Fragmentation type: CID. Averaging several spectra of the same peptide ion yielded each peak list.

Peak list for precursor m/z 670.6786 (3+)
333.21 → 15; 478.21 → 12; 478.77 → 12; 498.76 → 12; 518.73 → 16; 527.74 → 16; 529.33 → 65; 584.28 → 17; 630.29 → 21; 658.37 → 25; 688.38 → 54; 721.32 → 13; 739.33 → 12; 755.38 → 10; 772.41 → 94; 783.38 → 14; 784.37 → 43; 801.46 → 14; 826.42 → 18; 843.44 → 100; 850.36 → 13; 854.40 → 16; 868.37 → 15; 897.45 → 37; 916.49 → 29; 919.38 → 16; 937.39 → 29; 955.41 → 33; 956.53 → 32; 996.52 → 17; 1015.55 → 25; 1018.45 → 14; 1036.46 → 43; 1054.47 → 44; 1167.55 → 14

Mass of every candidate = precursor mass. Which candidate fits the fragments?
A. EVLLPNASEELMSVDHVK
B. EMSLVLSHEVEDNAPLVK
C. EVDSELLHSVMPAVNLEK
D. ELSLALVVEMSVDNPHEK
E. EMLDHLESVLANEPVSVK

Candidate E.

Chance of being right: 99%
Ions assigned: y_3 333.21; b_8^2+ 478.21; y_9^2+ 478.77; b_9-H2O^2+ 518.73; b_9^2+ 527.74; y_5 529.33; b_10^2+ 584.28; y_6 658.37; b_6-H2O 721.32; b_6 739.33; y_7-NH3 755.38; y_7 772.41; y_8-NH3 826.42; y_8 843.44; b_7-H2O 850.36; b_7 868.37; b_8-H2O 937.39; b_8 955.41; y_9 956.53; b_9-H2O 1036.46; b_9 1054.47; b_10 1167.55